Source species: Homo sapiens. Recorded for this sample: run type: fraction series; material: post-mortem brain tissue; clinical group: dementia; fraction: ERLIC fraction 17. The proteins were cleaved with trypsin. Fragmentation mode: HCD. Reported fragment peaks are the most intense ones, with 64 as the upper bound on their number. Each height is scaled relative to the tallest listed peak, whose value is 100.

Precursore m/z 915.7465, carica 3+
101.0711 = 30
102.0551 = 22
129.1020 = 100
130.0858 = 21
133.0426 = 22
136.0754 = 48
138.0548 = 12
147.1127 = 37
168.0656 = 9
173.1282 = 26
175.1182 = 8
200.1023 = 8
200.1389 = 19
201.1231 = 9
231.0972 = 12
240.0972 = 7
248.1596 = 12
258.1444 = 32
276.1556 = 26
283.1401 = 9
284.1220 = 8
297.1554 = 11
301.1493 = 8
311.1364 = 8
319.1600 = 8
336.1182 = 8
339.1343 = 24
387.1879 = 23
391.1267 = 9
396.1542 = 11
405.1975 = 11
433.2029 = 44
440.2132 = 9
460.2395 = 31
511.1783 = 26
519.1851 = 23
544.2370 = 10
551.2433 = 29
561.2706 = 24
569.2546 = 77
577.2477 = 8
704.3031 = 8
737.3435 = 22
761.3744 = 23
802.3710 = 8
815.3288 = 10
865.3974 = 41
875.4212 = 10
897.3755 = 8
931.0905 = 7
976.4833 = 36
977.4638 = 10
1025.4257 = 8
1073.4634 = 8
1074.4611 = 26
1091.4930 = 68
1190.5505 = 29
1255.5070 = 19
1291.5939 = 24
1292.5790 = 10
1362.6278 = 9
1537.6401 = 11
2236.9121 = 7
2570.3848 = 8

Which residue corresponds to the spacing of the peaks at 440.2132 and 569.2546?
The observed gap, 129.0414, agrees with the residue mass of glutamate (E), 129.0426.

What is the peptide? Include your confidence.
[-17.0265]-QEAKEPAQC[+57.0215]TEQATVDTNSLQNGDK
Match confidence: very high
Other possibilities: -

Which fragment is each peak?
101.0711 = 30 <imm. Q>
102.0551 = 22 <imm. E>
129.1020 = 100 <y1-H2O>
130.0858 = 21 <y1-NH3>
133.0426 = 22 <imm. C(cam)>
136.0754 = 48 <none>
138.0548 = 12 <none>
147.1127 = 37 <y1>
168.0656 = 9 <none>
173.1282 = 26 <int. TV-CO>
175.1182 = 8 <none>
200.1023 = 8 <int. AQ>
200.1389 = 19 <int. AK>
201.1231 = 9 <int. TV>
231.0972 = 12 <int. TE>
240.0972 = 7 <none>
248.1596 = 12 <none>
258.1444 = 32 <int. KE>
276.1556 = 26 <none>
283.1401 = 9 <none>
284.1220 = 8 <a3>
297.1554 = 11 <int. PAQ>
301.1493 = 8 <y3-H2O>
311.1364 = 8 <none>
319.1600 = 8 <y3>
336.1182 = 8 <none>
339.1343 = 24 <none>
387.1879 = 23 <int. ATVD>
391.1267 = 9 <int. C[+57.0215]TE>
396.1542 = 11 <none>
405.1975 = 11 <none>
433.2029 = 44 <y4>
440.2132 = 9 <b4>
460.2395 = 31 <none>
511.1783 = 26 <none>
519.1851 = 23 <int. QC[+57.0215]TE>
544.2370 = 10 <y5-NH3>
551.2433 = 29 <b5-H2O>
561.2706 = 24 <y5>
569.2546 = 77 <b5>
577.2477 = 8 <none>
704.3031 = 8 <none>
737.3435 = 22 <b7>
761.3744 = 23 <y7>
802.3710 = 8 <none>
815.3288 = 10 <none>
865.3974 = 41 <b8>
875.4212 = 10 <y8>
897.3755 = 8 <none>
931.0905 = 7 <none>
976.4833 = 36 <y9>
977.4638 = 10 <none>
1025.4257 = 8 <b9>
1073.4634 = 8 <none>
1074.4611 = 26 <y10-NH3>
1091.4930 = 68 <y10>
1190.5505 = 29 <y11>
1255.5070 = 19 <b11>
1291.5939 = 24 <y12>
1292.5790 = 10 <none>
1362.6278 = 9 <y13>
1537.6401 = 11 <b14-H2O>
2236.9121 = 7 <none>
2570.3848 = 8 <none>

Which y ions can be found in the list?
y1, y3, y4, y5, y7, y8, y9, y10, y11, y12 and y13.